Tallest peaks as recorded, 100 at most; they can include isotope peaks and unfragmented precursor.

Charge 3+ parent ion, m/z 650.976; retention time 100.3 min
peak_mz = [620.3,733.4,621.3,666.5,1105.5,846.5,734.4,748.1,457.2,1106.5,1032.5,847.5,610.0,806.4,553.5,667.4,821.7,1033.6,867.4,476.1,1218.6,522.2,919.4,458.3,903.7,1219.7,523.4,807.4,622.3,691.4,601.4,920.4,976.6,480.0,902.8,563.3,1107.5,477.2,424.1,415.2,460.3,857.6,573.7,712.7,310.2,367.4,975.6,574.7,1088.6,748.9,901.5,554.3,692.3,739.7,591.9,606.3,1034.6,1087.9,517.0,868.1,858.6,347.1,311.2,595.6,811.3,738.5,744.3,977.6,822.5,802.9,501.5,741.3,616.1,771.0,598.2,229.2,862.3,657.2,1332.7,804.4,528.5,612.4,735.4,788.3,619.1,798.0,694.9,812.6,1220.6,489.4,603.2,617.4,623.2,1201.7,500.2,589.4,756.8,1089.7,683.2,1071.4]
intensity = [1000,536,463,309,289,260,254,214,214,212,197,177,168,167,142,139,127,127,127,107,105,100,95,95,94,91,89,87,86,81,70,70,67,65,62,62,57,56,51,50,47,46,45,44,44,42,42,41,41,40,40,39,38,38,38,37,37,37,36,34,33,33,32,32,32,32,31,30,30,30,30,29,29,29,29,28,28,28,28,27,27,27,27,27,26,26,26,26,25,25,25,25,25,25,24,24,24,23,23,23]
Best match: SMQESQDLGELLYFYK
Estimated confidence: 99%
Molecular formula: C88H131N19O29S
Monoisotopic mass: 1949.9081 Da
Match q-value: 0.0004
Protein's organism: Mesomycoplasma hyopneumoniae
Neutral mass: 1949.906 Da
Residues the ladder does not order: S1-M2, Y15-K16
Fragment ions:
  310.2 y2 +YK
  457.2 y3 +F
  620.3 y4 +Y
  733.4 y5 +L
  846.5 y6 +L
  975.6 y7 +E
  1032.5 y8 +G
  694.9 y11++ +QDL
  738.5 y12++ +S
  802.9 y13++ +E
  867.4 y14++ +Q
  347.1 b3 +SMQ
  476.1 b4 +E
  563.3 b5 +S
  691.4 b6 +Q
  806.4 b7 +D
  919.4 b8 +L
  1105.5 b10 +GE
  553.5 b10++
  1218.6 b11 +L
  610.0 b11++
  666.5 b12++ +L
  748.1 b13++ +Y
  821.7 b14++ +F
  788.3 b7-H2O
  621.3 y4 isotope
  692.3 b6 isotope
  734.4 y5 isotope
  807.4 b7 isotope
  847.5 y6 isotope
  920.4 b8 isotope
  1033.6 y8 isotope
  1106.5 b10 isotope
  1219.7 b11 isotope

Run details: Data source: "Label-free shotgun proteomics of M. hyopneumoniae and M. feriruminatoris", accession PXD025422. Species in the dataset: Mesomycoplasma hyopneumoniae 232 and Mycoplasma feriruminatoris. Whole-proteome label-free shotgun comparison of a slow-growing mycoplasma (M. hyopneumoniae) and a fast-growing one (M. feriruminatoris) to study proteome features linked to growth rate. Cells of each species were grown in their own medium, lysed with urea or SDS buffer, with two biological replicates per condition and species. Sample details: strain: 232; material: cells; medium: Hayflick medium without glucose with 0.5% sodium pyruvate; time: 48 h growth. The protease here was trypsin. Note that the data were acquired on LTQ Orbitrap Velos with CID fragmentation. Fragment tolerance: 0.5 m/z.